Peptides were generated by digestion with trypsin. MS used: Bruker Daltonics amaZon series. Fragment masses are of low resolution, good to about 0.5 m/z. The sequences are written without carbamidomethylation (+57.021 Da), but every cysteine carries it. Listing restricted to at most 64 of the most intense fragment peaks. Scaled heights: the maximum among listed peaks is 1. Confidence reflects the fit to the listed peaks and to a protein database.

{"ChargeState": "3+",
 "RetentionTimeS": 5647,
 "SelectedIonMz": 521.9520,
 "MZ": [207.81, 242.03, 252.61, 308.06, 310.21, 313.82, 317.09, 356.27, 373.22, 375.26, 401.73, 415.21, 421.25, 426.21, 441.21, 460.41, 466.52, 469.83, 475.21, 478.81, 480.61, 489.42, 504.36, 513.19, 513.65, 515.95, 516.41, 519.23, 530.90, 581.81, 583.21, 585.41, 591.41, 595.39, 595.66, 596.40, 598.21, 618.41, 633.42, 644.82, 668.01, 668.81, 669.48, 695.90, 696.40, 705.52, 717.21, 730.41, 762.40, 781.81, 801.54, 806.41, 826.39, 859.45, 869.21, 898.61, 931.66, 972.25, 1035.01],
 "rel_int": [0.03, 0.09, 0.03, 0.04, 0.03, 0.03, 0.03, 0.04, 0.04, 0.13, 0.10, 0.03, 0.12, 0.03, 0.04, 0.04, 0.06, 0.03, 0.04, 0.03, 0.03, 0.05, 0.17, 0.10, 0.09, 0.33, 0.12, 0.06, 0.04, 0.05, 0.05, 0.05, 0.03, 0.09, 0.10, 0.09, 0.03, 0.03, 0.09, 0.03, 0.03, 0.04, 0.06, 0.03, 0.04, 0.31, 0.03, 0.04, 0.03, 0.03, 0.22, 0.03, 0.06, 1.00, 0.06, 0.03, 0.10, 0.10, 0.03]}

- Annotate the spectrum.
  y3 375.26, b7^2 401.73, y7-18^2 421.25, b8^2 466.52, y4 504.36, precursor-18^3 515.95, b9^2 530.90, b10^2 595.66, y5 633.42, b6 705.52, y6 762.40, y7 859.45, b8 931.66

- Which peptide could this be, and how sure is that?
  1. VLHIEIPEEEVTR, 0.99

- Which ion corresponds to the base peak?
  The signal at m/z 859.45 corresponds to y7, namely the last 7 residues (PEEEVTR), charge 1+.

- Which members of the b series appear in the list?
  b6, b7, b8, b9 and b10.

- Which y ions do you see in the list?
  y3, y4, y5, y6 and y7.